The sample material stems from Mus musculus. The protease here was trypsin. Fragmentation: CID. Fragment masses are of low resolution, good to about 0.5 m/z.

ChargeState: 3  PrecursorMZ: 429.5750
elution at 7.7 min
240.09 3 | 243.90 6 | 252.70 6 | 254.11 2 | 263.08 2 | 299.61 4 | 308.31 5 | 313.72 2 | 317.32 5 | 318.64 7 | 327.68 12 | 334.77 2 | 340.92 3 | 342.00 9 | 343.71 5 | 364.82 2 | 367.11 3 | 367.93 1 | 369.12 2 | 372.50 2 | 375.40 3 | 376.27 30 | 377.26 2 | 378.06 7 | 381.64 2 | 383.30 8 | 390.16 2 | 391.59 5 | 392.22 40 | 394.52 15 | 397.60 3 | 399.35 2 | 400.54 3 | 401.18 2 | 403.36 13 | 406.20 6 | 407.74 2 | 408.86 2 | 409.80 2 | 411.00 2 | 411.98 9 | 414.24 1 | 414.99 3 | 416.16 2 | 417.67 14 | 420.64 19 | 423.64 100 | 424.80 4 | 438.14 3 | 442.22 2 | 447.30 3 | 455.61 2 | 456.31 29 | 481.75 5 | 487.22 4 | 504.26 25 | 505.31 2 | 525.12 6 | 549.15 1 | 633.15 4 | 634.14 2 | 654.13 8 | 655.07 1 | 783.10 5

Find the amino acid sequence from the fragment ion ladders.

A neutral mass of 1285.703 Da follows from the precursor at m/z 429.5750 with charge 3+.

y ions in order from the C-terminus, measured from water plus a proton (19.018):
y1 376.27: +357.25 = K(+229.16)
y2 504.26: +127.99 = Q
y3 633.15: +128.89 = E
Going from the last y ion to the whole peptide (MH+): 653.56 = a stretch of undetermined residues

b ladder, read from the N-terminal end, beginning with a proton (1.007):
b1 367.11: +366.10 = H with the terminal +229.16
b2 438.14: +71.03 = A
b3 525.12: +86.98 = S
b4 654.13: +129.01 = E
b5 783.10: +128.97 = E
MH+ - H2O - last b ion: 485.60 = a gap that may be K(+229.16) + Q (this step gives no order)

Record: peptide (tmt)-HASEEQK(tmt), matched; mass 1285.703 Da, calculated.

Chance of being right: 95%
Ion assignments: parent-H2O 3+ 423.64 | b5 2+ 392.22 | y1 376.27 | b6 2+ 456.31 | y2 504.26 | b4 2+ 327.68 | b4 654.13 | b3 525.12 | b5 783.10 | y3 633.15 | b1 367.11 | b2 438.14 | y1 isotope 377.26 | y2 isotope 505.31 | y3 isotope 634.14 | b4 isotope 655.07